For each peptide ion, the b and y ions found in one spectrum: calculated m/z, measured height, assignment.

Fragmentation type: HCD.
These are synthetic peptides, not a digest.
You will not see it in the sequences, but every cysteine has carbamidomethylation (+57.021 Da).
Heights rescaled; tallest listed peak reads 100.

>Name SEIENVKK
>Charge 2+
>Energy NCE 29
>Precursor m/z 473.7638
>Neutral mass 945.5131
MZ	Height (%)	annotation
217.082	82	b2
330.166	6	b3
365.727	3	y6 2+
617.362	100	y5
730.446	85	y6
859.488	1	y7
$$$$

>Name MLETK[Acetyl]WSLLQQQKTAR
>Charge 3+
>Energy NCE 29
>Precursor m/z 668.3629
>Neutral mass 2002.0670
MZ	Height (%)	annotation
175.119	9	y1
245.132	44	b2
246.156	4	y2
347.204	13	y3
374.174	12	b3
430.241	3	y7 2+
475.222	2	b4
475.299	9	y4
486.783	15	y8 2+
543.325	12	y9 2+
586.841	54	y10 2+
603.357	11	y5
645.328	2	b5
679.881	80	y11 2+
731.416	19	y6
764.933	30	y12 2+
815.457	52	y13 2+
859.474	30	y7
879.979	100	y14 2+
936.521	25	y15 2+
972.559	22	y8
1085.643	10	y9
1172.675	19	y10
1358.754	12	y11
$$$$

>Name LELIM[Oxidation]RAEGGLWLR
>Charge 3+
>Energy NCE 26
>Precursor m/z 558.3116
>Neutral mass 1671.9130
MZ	Height (%)	annotation
175.119	2	y1
243.134	31	b2
356.218	6	b3
474.282	3	y3
486.763	1	b8 2+
529.299	4	y9 2+
602.816	19	y10 2+
644.388	2	y5
659.358	33	y11 2+
701.409	8	y6
715.900	100	y12 2+
780.422	29	y13 2+
830.452	2	y7
$$$$

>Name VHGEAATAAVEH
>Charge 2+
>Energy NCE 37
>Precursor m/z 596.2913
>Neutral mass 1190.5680
MZ	Height (%)	annotation
156.077	100	y1
237.135	86	b2
285.119	31	y2
294.156	15	b3
369.182	2	b8 2+
384.188	17	y3
423.199	7	b4
454.235	2	b10 2+
455.225	14	y4
494.236	7	b5
526.262	9	y5
546.757	30	y11 2+
565.273	9	b6
627.310	7	y6
666.321	4	b7
698.347	5	y7
737.358	11	b8
769.384	6	y8
808.395	22	b9
898.427	3	y9
907.463	3	b10
955.448	22	y10
1036.506	2	b11
$$$$

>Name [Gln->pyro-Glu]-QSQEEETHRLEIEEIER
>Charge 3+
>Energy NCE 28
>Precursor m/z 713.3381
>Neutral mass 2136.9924
MZ	Height (%)	annotation
175.119	17	y1
199.071	5	b2
304.162	2	y2
327.130	27	b3
417.246	10	y3
456.173	21	b4
546.288	8	y4
554.736	23	b9 2+
585.215	7	b5
593.825	37	y9 2+
611.278	10	b10 2+
662.354	45	y10 2+
675.331	18	y5
675.800	35	b11 2+
712.878	100	y11 2+
732.342	12	b12 2+
777.400	69	y12 2+
788.415	21	y6
796.863	6	b13 2+
815.305	2	b7
841.921	63	y13 2+
861.384	10	b14 2+
906.442	47	y14 2+
917.457	9	y7
917.926	2	b15 2+
952.364	3	b8
970.471	1	y15 2+
982.448	6	b16 2+
1030.542	9	y8
$$$$

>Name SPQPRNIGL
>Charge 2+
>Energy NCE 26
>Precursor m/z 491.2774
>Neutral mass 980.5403
MZ	Height (%)	annotation
132.102	6	y1
185.092	14	b2
189.123	15	y2
302.207	1	y3
313.151	8	b3
340.677	3	b6 2+
397.219	11	b7 2+
399.235	5	y7 2+
425.730	12	b8 2+
447.761	40	y8 2+
572.352	2	y5
669.404	100	y6
680.347	7	b6
793.432	11	b7
797.463	23	y7
850.453	8	b8
$$$$